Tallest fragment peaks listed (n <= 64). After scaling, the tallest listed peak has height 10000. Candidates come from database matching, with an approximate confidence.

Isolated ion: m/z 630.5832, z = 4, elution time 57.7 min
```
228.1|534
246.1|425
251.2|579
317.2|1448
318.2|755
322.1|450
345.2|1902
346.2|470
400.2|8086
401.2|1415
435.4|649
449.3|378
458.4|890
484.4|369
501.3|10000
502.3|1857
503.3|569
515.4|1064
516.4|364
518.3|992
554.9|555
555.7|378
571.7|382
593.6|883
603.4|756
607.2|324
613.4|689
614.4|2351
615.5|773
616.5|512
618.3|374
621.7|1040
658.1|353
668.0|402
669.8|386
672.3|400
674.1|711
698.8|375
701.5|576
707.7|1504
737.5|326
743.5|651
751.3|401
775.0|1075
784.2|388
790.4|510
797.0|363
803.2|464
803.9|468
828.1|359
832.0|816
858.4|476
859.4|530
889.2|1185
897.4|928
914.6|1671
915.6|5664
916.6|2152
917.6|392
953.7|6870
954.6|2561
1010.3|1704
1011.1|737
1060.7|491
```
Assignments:
- y3 +PQR, 400.2
- y4 +T, 501.3
- y5 +I, 614.4
- y6 +E, 743.5
- y7 +D, 858.4
- b13 2+, 658.1
- b17 2+, 889.2
- b18 2+ +E, 953.7
- b19 2+ +I, 1010.3
- b20 2+ +T, 1060.7
- y12 2+ or b20 3+, 707.7
- y3 M+1, 401.2
- y4 M+1, 502.3
- y5 M+1, 615.5
Ranked matches:
1) IPVFSGHGLVVHAEFADEITPQR	probable
Mods: none | Formula: C115H175N31O33 | Calculated monoisotopic mass: 2518.2969 Da | Explained intensity: 48% | Backbone bonds with an ion: 6 of 22 | Protein match: Aspartate-semialdehyde dehydrogenase (asd, U1EYL2) | Protein's organism: Cutibacterium granulosum | Precursor neutral mass: 2518.304 Da

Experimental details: The material is from Cutibacterium granulosum DSM 20700. Digestion was done with trypsin. Acquisition: CID on Orbitrap Fusion Lumos. Expect fragment mass errors of up to 0.5 m/z.